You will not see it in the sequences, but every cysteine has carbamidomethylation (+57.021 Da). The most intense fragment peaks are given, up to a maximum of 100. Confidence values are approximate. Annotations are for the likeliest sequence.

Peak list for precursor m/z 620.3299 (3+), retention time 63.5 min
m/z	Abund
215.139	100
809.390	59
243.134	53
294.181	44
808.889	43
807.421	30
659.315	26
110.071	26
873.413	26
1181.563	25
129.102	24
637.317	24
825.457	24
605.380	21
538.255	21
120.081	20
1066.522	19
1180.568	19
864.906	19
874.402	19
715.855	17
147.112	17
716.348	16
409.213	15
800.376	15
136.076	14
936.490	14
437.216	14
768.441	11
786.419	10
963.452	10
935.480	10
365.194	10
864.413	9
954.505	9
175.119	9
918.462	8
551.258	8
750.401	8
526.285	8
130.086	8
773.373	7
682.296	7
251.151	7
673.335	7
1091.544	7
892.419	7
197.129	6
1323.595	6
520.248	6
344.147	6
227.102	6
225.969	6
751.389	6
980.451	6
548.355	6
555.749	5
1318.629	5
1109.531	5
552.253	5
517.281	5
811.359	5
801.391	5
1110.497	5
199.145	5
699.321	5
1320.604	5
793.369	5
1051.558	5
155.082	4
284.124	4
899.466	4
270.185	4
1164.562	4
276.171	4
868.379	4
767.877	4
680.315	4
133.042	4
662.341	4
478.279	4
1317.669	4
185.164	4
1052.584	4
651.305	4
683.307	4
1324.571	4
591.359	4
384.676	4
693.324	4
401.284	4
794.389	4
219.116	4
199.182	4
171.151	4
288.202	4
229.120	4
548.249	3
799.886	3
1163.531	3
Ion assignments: {"175.119": "y1", "288.202": "y2", "401.284": "y3", "548.355": "y4", "605.380": "y5", "768.441": "y6", "825.457": "y7", "954.505": "y8", "1051.558": "y9", "526.285": "y9++", "365.194": "b3", "478.279": "b4", "591.359": "b5", "751.389": "b6", "1091.544": "b10", "936.490": "y8-H2O", "517.281": "y9-H2O++", "807.421": "y14-H2O++", "284.124": "GPE internal", "110.071": "imm H", "120.081": "imm F", "133.042": "imm C(cam)", "136.076": "imm Y"}
Assignment: NLHLLCGPEGYGFLLR (confidence 90%)
Mods: only the fixed ones
Elemental formula: C85H131N23O22S
Theoretical neutral mass: 1857.9560 Da
Error: +6.4 ppm
Intensity explained: 21%
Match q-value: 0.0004
Probably mixed in: LEADLHNMQGLVEDFK, 3+, precursor 620.30. Ions: y1 147.112, b2 243.134, y2 294.181, y4 538.255, y5 637.317, y6 750.401, y8 935.480, y9 1066.522, y10 1180.568

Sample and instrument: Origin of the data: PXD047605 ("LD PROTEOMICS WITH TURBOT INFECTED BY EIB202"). Species sampled: Scophthalmus maximus. Experimental condition: material: liver lipid droplets; time: 48 hours post-injection; treatment: PBS injection (control). Enzymatic digestion was performed using trypsin. The peptide ions were fragmented by HCD; the mass spectrometer was Q Exactive HF.